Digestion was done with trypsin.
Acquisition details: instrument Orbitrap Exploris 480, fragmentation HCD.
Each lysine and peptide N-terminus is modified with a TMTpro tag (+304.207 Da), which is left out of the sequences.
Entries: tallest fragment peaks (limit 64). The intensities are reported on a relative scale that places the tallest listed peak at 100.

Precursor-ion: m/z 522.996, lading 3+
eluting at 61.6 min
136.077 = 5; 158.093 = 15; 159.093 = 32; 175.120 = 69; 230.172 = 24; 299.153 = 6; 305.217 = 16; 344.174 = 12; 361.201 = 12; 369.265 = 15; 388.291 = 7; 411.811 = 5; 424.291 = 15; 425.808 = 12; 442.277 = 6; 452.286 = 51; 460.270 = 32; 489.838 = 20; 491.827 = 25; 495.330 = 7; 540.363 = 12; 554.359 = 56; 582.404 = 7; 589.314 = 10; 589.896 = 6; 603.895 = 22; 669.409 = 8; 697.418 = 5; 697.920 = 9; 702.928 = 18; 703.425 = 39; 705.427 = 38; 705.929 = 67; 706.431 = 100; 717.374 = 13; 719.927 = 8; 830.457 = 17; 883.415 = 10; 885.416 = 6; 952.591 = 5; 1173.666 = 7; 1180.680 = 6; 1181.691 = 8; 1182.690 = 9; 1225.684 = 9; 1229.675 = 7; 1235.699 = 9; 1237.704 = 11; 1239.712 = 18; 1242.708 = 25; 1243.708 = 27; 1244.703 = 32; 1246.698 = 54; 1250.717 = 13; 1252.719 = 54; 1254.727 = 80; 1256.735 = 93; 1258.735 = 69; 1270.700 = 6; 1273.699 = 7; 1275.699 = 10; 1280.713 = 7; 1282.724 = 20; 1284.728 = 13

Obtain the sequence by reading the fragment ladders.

The precursor appears at m/z 522.996 with charge 3+; its neutral mass is 1565.966 Da.

The y series goes from the C-terminus, and its starting value is water plus a proton (19.018):
y1 175.120: +156.102 = R
y2 361.201: +186.081 = W
y3 460.270: +99.069 = V
y4 589.314: +129.044 = E
y5 717.374: +128.060 = Q
y6 830.457: +113.083 = L/I
MH+ exceeds the last y ion by 736.52, corresponding to K(+304.21) with the terminal +304.21

For the matched peptide, KIQEVWR, the calculated mass is 1565.954 Da. Note that the steps do not separate L from I.

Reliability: confident, 99%
Ion assignments: 175.12 y1, 554.36 b4++, 159.09 imm(W), 460.27 y3, 603.90 b5++, 489.84 b3++, 830.46 y6, 305.22 whole tag, 158.09 y1-NH3, 369.27 b1++, 717.37 y5, 425.81 b2++, 344.17 y2-NH3, 361.20 y2, 589.31 y4